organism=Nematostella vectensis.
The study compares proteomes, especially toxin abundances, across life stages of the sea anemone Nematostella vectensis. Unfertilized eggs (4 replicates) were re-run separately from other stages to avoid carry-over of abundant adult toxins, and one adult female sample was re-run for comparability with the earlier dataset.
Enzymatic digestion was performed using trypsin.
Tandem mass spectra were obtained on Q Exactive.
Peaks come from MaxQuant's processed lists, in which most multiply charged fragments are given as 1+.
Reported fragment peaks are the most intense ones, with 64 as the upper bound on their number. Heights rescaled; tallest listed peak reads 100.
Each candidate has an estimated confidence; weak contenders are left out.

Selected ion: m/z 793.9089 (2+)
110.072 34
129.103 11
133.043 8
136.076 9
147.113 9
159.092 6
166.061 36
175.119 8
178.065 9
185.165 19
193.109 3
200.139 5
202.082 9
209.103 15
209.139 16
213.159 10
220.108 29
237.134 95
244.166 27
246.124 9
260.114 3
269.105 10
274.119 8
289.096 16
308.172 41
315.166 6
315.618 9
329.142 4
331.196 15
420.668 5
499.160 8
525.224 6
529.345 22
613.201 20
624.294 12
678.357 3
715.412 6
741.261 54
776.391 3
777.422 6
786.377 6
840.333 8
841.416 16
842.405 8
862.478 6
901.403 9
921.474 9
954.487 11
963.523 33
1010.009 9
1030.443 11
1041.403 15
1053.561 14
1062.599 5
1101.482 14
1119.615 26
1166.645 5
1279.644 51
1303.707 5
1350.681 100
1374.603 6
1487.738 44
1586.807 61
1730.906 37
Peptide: VHAC(cam)GVTFADLLQR
P(correct): 99%
Modifications: carbamidomethylation on C4
Elemental formula: C69H111N21O20S
Calculated mass: 1585.8035 Da
Precursor error: -0.2 ppm
Matched intensity: 53%
Cleavages seen: 10 of 13
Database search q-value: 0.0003
From protein: Enoyl reductase (ER) domain-containing protein (NEMVEDRAFT_v1g86996, A7RMP3)
Residues: 72-85
Protein's organism: Nematostella vectensis
Order taken from the database: A9-D10, L11-Q13
Explained peaks: 175.119: y1 +R; 529.345: y4 +LLQ; 715.412: y6 +AD; 862.478: y7 +F; 963.523: y8 +T; 1062.599: y9 +V; 1119.615: y10 +G; 1279.644: y11 +C(cam); 1350.681: y12 +A; 1487.738: y13 +H; 237.134: b2 +VH; 308.172: b3 +A; 525.224: b5 +C(cam)G; 624.294: b6 +V; 209.139: a2; 1586.807: precursor; 209.103: internal HA; 289.096: internal AC(cam)G; 110.072: imm H; 133.043: imm C(cam)